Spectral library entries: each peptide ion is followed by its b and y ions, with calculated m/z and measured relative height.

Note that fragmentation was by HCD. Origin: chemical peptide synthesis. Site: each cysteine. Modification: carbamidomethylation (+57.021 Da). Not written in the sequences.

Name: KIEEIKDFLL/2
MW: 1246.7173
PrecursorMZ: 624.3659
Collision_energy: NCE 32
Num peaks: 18
132.102 35 y1
242.186 65 b2
245.186 78 y2
371.229 28 b3
428.742 15 b7^2
500.271 27 b4
502.277 54 b8^2
558.819 25 b9^2
613.356 80 b5
635.376 72 y5
741.451 35 b6
748.460 31 y6
856.477 42 b7
877.503 20 y7
1003.546 57 b8
1006.546 100 y8
1116.630 16 b9
1119.630 38 y9

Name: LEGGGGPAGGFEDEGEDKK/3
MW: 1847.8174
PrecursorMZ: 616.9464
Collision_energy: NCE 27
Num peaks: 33
147.113 1 y1
243.134 21 b2
275.208 4 y2
300.155 2 b3
353.174 1 y6^2
357.177 1 b4
390.235 1 y3
410.688 1 y7^2
414.198 1 b5
471.220 1 b6
475.209 1 y8^2
519.277 1 y4
548.743 1 y9^2
576.299 2 y5
605.765 3 y11^2
639.310 1 b8
641.283 1 y12^2
689.810 10 y13^2
705.341 3 y6
718.320 5 y14^2
746.831 7 y15^2
753.353 1 b10
775.342 7 y16^2
803.853 100 y17^2
820.368 2 y7
868.374 16 y18^2
900.421 1 b11
949.411 2 y8
1096.479 1 y9
1153.501 2 y10
1210.522 4 y11
1281.559 1 y12
1378.612 1 y13

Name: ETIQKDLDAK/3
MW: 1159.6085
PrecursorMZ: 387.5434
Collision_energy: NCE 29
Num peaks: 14
147.113 35 y1
218.150 100 y2
231.098 4 b2
333.177 25 y3
345.195 7 y6^2
409.224 4 y7^2
446.261 19 y4
465.766 7 y8^2
472.240 15 b4
516.290 2 y9^2
561.288 39 y5
689.383 20 y6
715.362 2 b6
817.441 6 y7

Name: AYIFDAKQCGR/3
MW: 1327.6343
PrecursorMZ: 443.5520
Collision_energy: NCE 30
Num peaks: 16
175.119 3 y1
232.140 5 y2
235.108 39 b2
324.666 14 y5^2
348.192 1 b3
360.185 51 y6^2
392.171 19 y3
417.698 39 y7^2
491.232 100 y8^2
520.230 51 y4
547.774 53 y9^2
629.306 6 y10^2
648.325 23 y5
719.362 32 y6
834.389 50 y7
981.457 20 y8

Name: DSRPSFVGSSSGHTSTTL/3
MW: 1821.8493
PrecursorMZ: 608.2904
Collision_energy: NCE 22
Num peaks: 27
132.102 52 y1
233.150 34 y2
334.197 2 y3
345.664 4 b6^2
359.167 3 b3
395.198 15 b7^2
423.709 13 b8^2
445.714 5 y9^2
467.225 11 b9^2
489.230 4 y10^2
510.741 4 b10^2
517.741 7 y11^2
543.252 6 b5
554.257 4 b11^2
651.297 3 b13^2
690.321 41 b6
701.821 5 b14^2
716.357 11 y7
745.337 10 b15^2
789.389 25 b7
795.861 42 b16^2
803.389 19 y8
846.385 100 b17^2
890.421 12 y9
933.442 6 b9
977.453 8 y10
1034.475 24 y11

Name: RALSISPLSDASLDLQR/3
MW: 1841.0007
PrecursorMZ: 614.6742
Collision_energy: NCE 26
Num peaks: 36
175.119 7 y1
303.178 9 y2
314.692 6 b6^2
322.690 2 y5^2
341.230 3 b3
363.219 24 b7^2
366.206 2 y6^2
401.725 2 y7^2
416.262 15 y3
419.761 19 b8^2
428.262 3 b4
463.277 12 b9^2
502.754 4 y9^2
520.790 13 b10^2
531.289 47 y4
541.346 27 b5
556.309 14 b11^2
599.825 8 b12^2
607.822 26 y11^2
628.378 100 b6
644.373 36 y5
651.338 5 y12^2
707.880 1 y13^2
713.880 2 b14^2
731.405 81 y6
802.442 29 y7
838.515 32 b8
917.469 31 y8
925.547 8 b9
1004.501 50 y9
1040.573 14 b10
1111.611 5 b11
1117.585 5 y10
1198.643 4 b12
1214.638 3 y11
1426.754 1 b14

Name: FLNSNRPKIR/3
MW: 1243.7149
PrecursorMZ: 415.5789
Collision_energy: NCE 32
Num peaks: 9
175.119 16 y1
261.160 3 b2
288.203 2 y2
335.230 1 y5^2
392.251 2 y6^2
435.767 10 y7^2
492.789 100 y8^2
513.351 9 y4
549.331 46 y9^2

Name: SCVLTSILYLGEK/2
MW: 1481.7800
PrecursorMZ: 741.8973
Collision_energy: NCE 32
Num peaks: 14
147.113 22 y1
248.070 100 b2
333.177 21 y3
347.138 80 b3
446.261 19 y4
460.222 13 b4
561.270 8 b5
609.324 29 y5
722.408 25 y6
835.492 12 y7
922.524 38 y8
1023.572 66 y9
1136.656 53 y10
1235.725 28 y11